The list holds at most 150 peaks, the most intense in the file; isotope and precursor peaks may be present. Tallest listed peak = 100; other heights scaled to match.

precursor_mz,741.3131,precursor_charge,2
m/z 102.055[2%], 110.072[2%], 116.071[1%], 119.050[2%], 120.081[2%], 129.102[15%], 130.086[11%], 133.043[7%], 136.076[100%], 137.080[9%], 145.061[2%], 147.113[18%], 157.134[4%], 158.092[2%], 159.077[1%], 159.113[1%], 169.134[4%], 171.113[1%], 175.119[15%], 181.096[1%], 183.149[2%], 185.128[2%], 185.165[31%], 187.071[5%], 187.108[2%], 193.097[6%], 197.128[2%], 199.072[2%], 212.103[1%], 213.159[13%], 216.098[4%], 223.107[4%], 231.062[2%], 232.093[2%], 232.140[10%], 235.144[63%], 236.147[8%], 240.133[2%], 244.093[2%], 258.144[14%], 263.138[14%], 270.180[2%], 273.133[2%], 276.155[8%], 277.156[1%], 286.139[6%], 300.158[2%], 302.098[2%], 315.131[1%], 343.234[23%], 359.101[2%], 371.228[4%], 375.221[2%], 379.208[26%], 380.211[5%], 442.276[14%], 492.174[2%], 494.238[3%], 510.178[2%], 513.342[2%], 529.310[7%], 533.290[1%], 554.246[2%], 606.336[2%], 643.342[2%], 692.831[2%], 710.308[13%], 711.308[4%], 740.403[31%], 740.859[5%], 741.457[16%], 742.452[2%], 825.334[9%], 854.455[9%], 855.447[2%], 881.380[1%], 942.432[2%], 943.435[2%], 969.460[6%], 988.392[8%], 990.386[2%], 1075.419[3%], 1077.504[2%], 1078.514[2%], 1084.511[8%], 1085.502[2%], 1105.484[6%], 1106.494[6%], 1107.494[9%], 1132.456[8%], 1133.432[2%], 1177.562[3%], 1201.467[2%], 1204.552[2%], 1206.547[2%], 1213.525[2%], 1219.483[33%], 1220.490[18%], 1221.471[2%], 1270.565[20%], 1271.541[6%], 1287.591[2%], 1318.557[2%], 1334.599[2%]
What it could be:
1. YVSGSYDSEDGFR (prob. 99%)
Error: +0.7 ppm | Share of listed intensity explained: 47%
Peaks accounted for: y1+ 175.12, y3+ 379.21, y4+ 494.24, y6+ 710.31, y7+ 825.33, y9+ 1075.42, y10+ 1132.46, y11+ 1219.48, y12+ 1318.56, b2+ 263.14, b9+ 988.39, y1-NH3+ 158.09, y11-H2O+ 1201.47, a2+ 235.14, internal SG 145.06, internal VS-CO 159.11, internal VS 187.11, internal SGS 232.09, internal EDG 302.10, immonium E 102.06, immonium F 120.08, immonium Y 136.08, immonium Y iso1 137.08, a2+ iso1 236.15, y3+ iso1 380.21, y6+ iso1 711.31, y11+ iso1 1220.49
Likely also present: VLGEDDNPNSPIGR/2 at m/z 741.86, with b2+ 213.16, y2+ 232.14, b3+ 270.18, y4+ 442.28, y5+ 529.31, y7+ 740.40, y12+ 1270.57

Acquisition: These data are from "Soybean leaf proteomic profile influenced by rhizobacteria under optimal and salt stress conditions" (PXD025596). The biological source of the sample is Glycine max. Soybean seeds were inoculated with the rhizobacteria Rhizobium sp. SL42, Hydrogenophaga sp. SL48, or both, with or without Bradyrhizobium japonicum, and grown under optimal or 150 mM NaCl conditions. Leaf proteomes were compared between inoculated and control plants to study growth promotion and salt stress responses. Recorded for this sample: material: leaf; setting: growth chamber, vermiculite; time: 28 days after planting. Enzyme: trypsin. Data acquired on Q Exactive HF.